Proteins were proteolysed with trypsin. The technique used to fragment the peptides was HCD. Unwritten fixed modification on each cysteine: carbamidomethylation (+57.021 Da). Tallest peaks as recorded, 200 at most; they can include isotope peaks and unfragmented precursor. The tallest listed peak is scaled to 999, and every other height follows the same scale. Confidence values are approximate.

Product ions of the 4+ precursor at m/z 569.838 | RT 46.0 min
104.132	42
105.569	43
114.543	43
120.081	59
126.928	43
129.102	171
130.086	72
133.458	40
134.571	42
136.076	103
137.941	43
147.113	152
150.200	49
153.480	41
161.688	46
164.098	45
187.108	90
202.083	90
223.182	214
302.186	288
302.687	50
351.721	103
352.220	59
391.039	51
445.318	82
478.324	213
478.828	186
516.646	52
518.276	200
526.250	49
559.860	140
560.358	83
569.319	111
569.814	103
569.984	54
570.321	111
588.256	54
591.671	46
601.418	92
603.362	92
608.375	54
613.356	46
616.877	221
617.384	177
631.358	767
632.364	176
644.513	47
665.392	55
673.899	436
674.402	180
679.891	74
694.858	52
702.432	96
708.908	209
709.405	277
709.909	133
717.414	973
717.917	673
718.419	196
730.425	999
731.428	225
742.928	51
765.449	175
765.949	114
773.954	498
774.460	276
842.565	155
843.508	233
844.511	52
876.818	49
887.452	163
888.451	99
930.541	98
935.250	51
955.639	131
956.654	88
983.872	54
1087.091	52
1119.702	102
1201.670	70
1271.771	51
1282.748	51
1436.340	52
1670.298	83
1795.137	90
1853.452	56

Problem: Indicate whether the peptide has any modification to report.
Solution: No.

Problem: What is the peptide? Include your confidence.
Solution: DVRFIVLSNNYLQIRGIKK
Confidence in the match: confident

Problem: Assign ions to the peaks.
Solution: Imm-F = 120.08 | y1-18 = 129.10 | y1-17 = 130.09 | Imm-Y = 136.08 | y1 = 147.11 | a2 = 187.11 | internal SN = 202.08 | y4 = 445.32 | y8^2 = 478.32 | y8^2 isotope = 478.83 | b4 = 518.28 | y9^2 = 559.86 | y9^2 isotope = 560.36 | y5 = 601.42 | a5 = 603.36 | y10^2 = 616.88 | y10^2 isotope = 617.38 | b5 = 631.36 | b5 isotope = 632.36 | y11-17^2 = 665.39 | y11^2 = 673.90 | y11^2 isotope = 674.40 | a6 = 702.43 | y12-17^2 = 708.91 | y12-17^2 isotope = 709.41 | y12-17^2 2nd isotope = 709.91 | y12^2 = 717.41 | y12^2 isotope = 717.92 | y12^2 2nd isotope = 718.42 | b6 = 730.43 | b6 isotope = 731.43 | y13-17^2 = 765.45 | y13-17^2 isotope = 765.95 | y13^2 = 773.95 | y13^2 isotope = 774.46 | y7 = 842.57 | b7 = 843.51 | b7 isotope = 844.51 | b8 = 930.54 | y8 = 955.64